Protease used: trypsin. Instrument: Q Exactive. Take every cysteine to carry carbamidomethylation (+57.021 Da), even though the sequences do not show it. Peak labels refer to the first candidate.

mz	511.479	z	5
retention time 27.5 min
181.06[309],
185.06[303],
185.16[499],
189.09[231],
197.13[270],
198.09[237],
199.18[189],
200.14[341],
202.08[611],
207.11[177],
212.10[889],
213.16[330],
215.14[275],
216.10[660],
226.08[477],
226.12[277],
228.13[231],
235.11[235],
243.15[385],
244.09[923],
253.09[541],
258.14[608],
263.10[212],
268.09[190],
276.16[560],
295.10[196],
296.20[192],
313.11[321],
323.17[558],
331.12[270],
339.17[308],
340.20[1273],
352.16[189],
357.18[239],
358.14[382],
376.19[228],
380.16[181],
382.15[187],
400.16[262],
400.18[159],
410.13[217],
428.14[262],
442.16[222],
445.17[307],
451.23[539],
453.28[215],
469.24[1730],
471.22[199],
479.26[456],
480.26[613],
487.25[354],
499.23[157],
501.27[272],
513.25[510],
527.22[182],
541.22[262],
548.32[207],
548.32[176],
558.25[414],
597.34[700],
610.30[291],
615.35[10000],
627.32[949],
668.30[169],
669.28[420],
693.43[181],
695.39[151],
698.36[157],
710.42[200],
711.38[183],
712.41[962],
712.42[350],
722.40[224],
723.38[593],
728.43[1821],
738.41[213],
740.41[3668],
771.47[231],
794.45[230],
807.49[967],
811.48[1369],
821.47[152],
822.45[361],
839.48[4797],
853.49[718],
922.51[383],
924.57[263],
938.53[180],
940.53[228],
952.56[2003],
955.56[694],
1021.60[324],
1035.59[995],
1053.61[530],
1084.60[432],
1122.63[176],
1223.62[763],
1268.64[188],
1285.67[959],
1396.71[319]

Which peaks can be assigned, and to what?
185.16: internal LV-CO
189.09: internal TS
197.13: internal LT-H2O
198.09: internal SQ-H2O
200.14: internal NL-CO
202.08: internal SN
212.10: internal PN
213.16: internal LV
215.14: internal LT
216.10: internal SQ
226.08: internal NE-H2O
228.13: internal NL
235.11: internal DF-CO
243.15: internal NK
244.09: internal NE
253.09: internal HD
258.14: y2-H2O
263.10: internal DF
276.16: y2
313.11: internal SNE-H2O
331.12: internal SNE
339.17: internal ENL-H2O
340.20: internal PNK
352.16: internal VHD
357.18: internal ENL
358.14: internal NEN
376.19: internal DFL
400.16: internal HDF
445.17: internal SNEN
453.28: internal LPNK
469.24: internal PNKE
471.22: internal NENL
480.26: b4
499.23: internal VHDF
501.27: y4-NH3
513.25: internal HDFL
597.34: y5-H2O
610.30: b5-NH3
615.35: y5
627.32: b5
698.36: y12-H2O++
710.42: y6-H2O
712.41: a6
722.40: b6-H2O
723.38: b6-NH3
728.43: y6
740.41: b6
811.48: a7
821.47: b7-H2O
822.45: b7-NH3
839.48: b7
924.57: a8
938.53: y8-NH3
952.56: b8
955.56: y8
1053.61: b9
1084.60: y9
1122.63: b10-H2O
1268.64: y11-NH3
1285.67: y11
1396.71: y12-NH3

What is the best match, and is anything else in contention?
KVHDFLVLTSQSNENLLPNKEK, probability 99%

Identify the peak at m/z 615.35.
That's y5 at m/z 615.35, in other words the last 5 residues (PNKEK), charge 1+.

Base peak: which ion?
m/z 615.35, ion y5, the last 5 residues (PNKEK), charge 1+.